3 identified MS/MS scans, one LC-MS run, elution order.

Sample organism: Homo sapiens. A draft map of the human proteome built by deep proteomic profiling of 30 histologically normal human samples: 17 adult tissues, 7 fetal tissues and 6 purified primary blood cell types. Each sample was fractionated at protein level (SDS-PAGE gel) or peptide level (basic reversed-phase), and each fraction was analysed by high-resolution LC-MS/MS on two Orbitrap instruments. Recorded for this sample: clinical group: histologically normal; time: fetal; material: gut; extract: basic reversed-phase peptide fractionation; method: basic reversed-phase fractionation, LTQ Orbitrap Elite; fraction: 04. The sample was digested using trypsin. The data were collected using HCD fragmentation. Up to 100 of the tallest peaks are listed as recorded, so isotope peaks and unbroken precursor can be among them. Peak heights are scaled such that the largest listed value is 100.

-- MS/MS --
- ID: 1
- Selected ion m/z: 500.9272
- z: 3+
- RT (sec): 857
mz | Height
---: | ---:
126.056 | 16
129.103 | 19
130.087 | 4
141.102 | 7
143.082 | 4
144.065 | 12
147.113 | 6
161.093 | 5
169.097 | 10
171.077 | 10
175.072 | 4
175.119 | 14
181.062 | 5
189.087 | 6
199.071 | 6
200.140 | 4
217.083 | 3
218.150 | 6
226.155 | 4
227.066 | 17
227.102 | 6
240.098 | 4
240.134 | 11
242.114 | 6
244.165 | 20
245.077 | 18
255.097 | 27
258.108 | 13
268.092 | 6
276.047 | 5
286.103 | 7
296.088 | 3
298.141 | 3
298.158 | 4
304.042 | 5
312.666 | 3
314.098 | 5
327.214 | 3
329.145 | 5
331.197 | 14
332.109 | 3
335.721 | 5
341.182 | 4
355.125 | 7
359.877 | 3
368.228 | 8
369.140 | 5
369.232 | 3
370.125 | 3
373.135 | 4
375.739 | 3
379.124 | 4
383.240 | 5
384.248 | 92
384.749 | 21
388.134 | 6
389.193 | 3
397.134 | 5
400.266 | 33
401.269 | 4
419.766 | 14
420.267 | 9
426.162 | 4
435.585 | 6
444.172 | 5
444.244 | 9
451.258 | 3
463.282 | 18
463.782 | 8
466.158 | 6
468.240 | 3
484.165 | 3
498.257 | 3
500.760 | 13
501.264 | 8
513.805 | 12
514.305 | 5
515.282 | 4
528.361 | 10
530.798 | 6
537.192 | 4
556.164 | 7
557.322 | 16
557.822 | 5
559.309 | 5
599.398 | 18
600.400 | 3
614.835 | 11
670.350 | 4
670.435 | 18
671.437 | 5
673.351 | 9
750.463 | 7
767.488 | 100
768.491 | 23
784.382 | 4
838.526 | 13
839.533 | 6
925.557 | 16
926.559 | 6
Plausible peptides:
#1 (+43.01)-TENSTSAPAAKPKR | fairly confident
Mass error: -6.3 ppm; Precursor neutral mass: 1499.760 Da
Explained peaks: y1 at 175.119, y3 at 400.266, y4 at 528.361, y5 at 599.398, y6 at 670.435, y6^2+ at 335.721, y7 at 767.488, y7^2+ at 384.248, y8 at 838.526, y8^2+ at 419.766, y9 at 925.557, y9^2+ at 463.282, y10^2+ at 513.805, y11^2+ at 557.322, y3-17 at 383.240, y7-17 at 750.463, y13-17^2+ at 670.350, int. AP-28 at 141.102, int. AA at 143.082, int. ST-28 at 161.093, int. AP at 169.097, int. ST-18 at 171.077, int. ST at 189.087, int. AK at 200.140, int. KP at 226.155, int. APA at 240.134, int. PAAK at 368.228, int. PAAK isotope at 369.232, y7^2+ isotope at 384.749, y3 isotope at 401.269, y8^2+ isotope at 420.267, y9^2+ isotope at 463.782, y10^2+ isotope at 514.305, y11^2+ isotope at 557.822, y5 isotope at 600.400, y6 isotope at 671.437, y7 isotope at 768.491, y8 isotope at 839.533, y9 isotope at 926.559

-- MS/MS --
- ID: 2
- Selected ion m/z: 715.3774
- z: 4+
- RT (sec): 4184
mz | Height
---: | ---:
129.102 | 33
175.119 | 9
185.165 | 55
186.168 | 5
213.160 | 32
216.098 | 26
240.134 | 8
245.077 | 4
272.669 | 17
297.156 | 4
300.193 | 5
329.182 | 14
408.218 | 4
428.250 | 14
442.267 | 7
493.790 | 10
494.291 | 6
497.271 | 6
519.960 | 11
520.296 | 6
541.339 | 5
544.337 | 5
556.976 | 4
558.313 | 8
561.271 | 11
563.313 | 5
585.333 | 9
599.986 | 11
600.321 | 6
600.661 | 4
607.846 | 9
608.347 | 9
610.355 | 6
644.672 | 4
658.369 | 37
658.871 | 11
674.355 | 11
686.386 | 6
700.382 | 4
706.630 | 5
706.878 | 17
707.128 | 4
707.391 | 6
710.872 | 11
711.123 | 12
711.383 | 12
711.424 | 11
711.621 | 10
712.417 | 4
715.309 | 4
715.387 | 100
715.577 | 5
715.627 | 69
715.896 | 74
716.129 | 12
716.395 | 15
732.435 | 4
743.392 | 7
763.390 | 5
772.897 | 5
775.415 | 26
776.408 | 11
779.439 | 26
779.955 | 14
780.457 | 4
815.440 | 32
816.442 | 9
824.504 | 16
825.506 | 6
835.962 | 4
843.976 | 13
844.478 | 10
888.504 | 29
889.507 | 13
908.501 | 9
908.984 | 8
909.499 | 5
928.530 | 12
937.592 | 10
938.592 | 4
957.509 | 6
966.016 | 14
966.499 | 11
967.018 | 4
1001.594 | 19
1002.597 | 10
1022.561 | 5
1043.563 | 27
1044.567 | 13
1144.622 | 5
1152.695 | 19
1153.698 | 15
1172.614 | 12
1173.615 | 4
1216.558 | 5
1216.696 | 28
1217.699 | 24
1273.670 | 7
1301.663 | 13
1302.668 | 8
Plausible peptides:
#1 VSRLETELDEEKNTVELLTDRVNR | confident
Mass error: +0.8 ppm; Precursor neutral mass: 2857.480 Da
Explained peaks: y1 at 175.119, y4 at 544.337, y4^2+ at 272.669, y8^2+ at 493.790, y9^2+ at 558.313, y10^2+ at 607.846, y11^2+ at 658.369, y13^2+ at 779.439, y13^3+ at 519.960, y14^2+ at 843.976, y15^2+ at 908.501, y16^2+ at 966.016, b5 at 585.333, b6 at 686.386, b7 at 815.440, b7^2+ at 408.218, b8 at 928.530, b18^3+ at 700.382, y6-17 at 743.392, y7-18^2+ at 428.250, y12-17^2+ at 706.878, b13-18^2+ at 763.390, precursor-18^4+ at 710.872, precursor-17^4+ at 711.123, y8^2+ isotope at 494.291, y13^3+ isotope at 520.296, y10^2+ isotope at 608.347, y11^2+ isotope at 658.871, b7 isotope at 816.442, y14^2+ isotope at 844.478

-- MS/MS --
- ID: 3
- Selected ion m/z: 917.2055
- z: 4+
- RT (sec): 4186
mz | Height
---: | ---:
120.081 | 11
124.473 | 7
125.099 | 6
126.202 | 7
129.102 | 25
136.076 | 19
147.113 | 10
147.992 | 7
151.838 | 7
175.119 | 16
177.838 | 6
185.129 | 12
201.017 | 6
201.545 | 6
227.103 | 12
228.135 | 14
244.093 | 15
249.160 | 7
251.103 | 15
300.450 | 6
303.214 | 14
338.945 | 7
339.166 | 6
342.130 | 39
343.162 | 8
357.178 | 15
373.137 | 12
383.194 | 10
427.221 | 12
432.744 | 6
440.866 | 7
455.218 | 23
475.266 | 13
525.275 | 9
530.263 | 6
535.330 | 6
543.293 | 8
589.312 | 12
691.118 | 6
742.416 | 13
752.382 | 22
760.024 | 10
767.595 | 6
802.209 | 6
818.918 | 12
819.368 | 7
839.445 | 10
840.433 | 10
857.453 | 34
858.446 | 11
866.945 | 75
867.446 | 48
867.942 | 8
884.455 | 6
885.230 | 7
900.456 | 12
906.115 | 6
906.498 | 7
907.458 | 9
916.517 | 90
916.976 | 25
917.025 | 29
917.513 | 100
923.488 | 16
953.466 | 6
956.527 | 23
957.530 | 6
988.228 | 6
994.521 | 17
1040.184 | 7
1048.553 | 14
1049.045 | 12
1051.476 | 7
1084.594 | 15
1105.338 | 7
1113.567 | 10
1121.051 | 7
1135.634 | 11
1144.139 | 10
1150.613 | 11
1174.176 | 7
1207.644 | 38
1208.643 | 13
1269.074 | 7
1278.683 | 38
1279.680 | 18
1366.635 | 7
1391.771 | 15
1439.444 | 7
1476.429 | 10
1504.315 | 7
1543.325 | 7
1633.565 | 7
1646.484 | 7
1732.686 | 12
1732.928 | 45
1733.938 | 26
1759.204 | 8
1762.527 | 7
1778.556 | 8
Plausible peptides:
#1 IATKNDVDVQIDQESYLPEDIAGGVEIYNGDRK with an M+1 precursor | fairly confident
Precursor neutral mass: 3664.793 Da (M+1 peak)
Explained peaks: y1 at 147.113, y2 at 303.214, y4 at 475.266, y5 at 589.312, y6 at 752.382, y8 at 994.521, y10 at 1150.613, y16^2+ at 866.945, y17^2+ at 923.488, b2 at 185.129, b7 at 742.416, b8 at 857.453, b9 at 956.527, b10 at 1084.594, y1-18 at 129.102, b8-18 at 839.445, b8-17 at 840.433, int. PED at 342.130, int. DVQ at 343.162, int. QID at 357.178, int. DQE at 373.137, int. LPED at 455.218, imm(Y) at 136.076, y16^2+ isotope at 867.446, y16^2+ 2nd isotope at 867.942, b9 isotope at 957.530